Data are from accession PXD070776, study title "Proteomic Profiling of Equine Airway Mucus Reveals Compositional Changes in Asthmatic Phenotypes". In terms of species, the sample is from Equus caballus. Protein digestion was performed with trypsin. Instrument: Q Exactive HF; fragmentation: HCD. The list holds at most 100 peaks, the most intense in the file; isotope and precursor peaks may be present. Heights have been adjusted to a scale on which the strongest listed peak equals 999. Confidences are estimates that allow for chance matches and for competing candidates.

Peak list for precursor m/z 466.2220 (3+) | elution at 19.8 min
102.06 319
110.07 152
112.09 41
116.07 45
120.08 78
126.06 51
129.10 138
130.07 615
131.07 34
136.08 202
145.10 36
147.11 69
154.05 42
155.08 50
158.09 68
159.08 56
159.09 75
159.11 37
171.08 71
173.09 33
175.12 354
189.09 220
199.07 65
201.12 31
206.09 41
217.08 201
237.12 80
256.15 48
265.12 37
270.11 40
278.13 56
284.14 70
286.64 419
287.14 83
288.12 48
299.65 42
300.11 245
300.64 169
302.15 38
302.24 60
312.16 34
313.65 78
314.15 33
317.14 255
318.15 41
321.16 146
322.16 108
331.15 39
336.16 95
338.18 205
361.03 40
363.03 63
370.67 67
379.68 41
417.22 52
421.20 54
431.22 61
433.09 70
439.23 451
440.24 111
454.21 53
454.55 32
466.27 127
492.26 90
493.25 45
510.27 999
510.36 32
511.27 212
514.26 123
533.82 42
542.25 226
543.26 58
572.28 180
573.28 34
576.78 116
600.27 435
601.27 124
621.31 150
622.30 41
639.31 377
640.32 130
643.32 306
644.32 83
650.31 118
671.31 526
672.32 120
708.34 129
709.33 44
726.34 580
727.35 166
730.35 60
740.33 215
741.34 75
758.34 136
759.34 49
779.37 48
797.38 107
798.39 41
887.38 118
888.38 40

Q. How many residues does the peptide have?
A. Its length is 11 residues.

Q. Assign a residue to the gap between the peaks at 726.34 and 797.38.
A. The difference is 71.04, which corresponds to alanine (A), residue mass 71.04.

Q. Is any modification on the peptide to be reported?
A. Yes, it carries carbamidomethylation on C1.

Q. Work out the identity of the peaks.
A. 175.12 y1; 338.18 y2; 439.23 y3; 510.27 y4; 639.31 y5; 726.34 y6; 797.38 y7; 317.14 b2; 600.27 b4; 300.64 b4(2+); 671.31 b5; 336.16 b5(2+); 758.34 b6; 379.68 b6(2+); 887.38 b7; 158.09 y1-17; 321.16 y2-17; 492.26 y4-18; 621.31 y5-18; 708.34 y6-18; 779.37 y7-18; 300.11 b2-17; 740.33 b6-18; 370.67 b6-18(2+); 572.28 a4; 643.32 a5; 730.35 a6; 145.10 int AT-28; 155.08 int AT-18; 159.08 int AS; 173.09 int AT; 189.09 int SE-28; 199.07 int SE-18; 217.08 int SE; 237.12 int TY-28; 256.15 int PW-28; 265.12 int TY; 270.11 int ASE-18; 284.14 int PW; 288.12 int ASE; 102.06 Imm-E; 112.09 Imm-R-17; 136.08 Imm-Y; 159.09 Imm-W; 318.15 b2 isotope; 440.24 y3 isotope; 511.27 y4 isotope; 573.28 a4 isotope; 601.27 b4 isotope; 640.32 y5 isotope; 644.32 a5 isotope; 672.32 b5 isotope; 727.35 y6 isotope; 741.34 b6-18 isotope; 798.39 y7 isotope; 888.38 b7 isotope

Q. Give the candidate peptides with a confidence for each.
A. C[Carbamidomethyl]RPWASEATYR, probability 0.99

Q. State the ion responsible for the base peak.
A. The peak at m/z 510.27 is y4: the last 4 residues (ATYR), charge 1+.

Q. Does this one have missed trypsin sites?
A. The peptide contains none.